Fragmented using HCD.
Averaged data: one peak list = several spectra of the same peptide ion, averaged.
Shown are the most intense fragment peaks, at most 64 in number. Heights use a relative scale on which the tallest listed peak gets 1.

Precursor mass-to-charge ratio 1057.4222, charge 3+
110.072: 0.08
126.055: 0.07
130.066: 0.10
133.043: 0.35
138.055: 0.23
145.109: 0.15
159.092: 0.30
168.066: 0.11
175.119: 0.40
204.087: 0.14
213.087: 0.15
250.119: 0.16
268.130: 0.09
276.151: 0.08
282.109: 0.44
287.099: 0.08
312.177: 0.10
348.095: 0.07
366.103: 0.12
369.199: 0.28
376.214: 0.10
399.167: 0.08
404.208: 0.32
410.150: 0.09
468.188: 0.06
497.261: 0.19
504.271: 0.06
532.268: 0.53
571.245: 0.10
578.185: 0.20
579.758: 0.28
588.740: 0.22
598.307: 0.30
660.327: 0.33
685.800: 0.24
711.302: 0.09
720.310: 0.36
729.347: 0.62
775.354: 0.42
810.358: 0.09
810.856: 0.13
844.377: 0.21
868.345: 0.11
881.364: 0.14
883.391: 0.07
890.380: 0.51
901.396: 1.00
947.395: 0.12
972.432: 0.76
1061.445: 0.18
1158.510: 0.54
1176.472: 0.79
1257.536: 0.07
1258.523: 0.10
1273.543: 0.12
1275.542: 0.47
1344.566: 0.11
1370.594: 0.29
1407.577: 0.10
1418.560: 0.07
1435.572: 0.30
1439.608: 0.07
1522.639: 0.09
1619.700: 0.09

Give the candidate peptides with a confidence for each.
1) (itraq4)-MGAQQDDGNDVC(cam)PTS(ph)PDWAGDMTQGHR | very high

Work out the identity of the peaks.
y8 = 901.396; b10 = 1176.472; y9 = 972.432; y6 = 729.347; y10 = 1158.510; b4 = 532.268; b7 = 890.380; b11 = 1275.542; b6 = 775.354; y1 = 175.119; y13-H3PO4 2+ = 720.310; imm. C(cam) = 133.043; b5 = 660.327; b3 = 404.208; imm. W = 159.092; b12 = 1435.572; y5 = 598.307; y12 = 1370.594; y3 = 369.199; y10 2+ = 579.758; y12 2+ = 685.800; y7 = 844.377; internal PTS(ph)PD = 578.185; y4 = 497.261; b9 = 1061.445; intact tag = 145.109; internal PD = 213.087; internal PTS(ph) = 366.103; b8 = 947.395; y11 = 1273.543; y15 2+ = 868.345; y10-NH3 2+ = 571.245; y2 = 312.177; a12 = 1407.577; b11-NH3 = 1258.523; a3 = 376.214; internal PDW = 399.167; internal DGN = 287.099; imm. H = 110.072; b1 = 276.151; y13-H3PO4 = 1439.608; b11-H2O = 1257.536; internal PTS(ph)-H2O = 348.095; y8-H2O = 883.391; a4 = 504.271

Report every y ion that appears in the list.
y1, y2, y3, y4, y5, y6, y7, y8, y9, y10, y11, y12 and y15.

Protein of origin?
Rho guanine nucleotide exchange factor 17 (Arhgef17, Q80U35), residues 597 to 623.

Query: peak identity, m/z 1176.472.
m/z 1176.472, ion b10, the first 10 residues (MGAQQDDGND), charge 1+.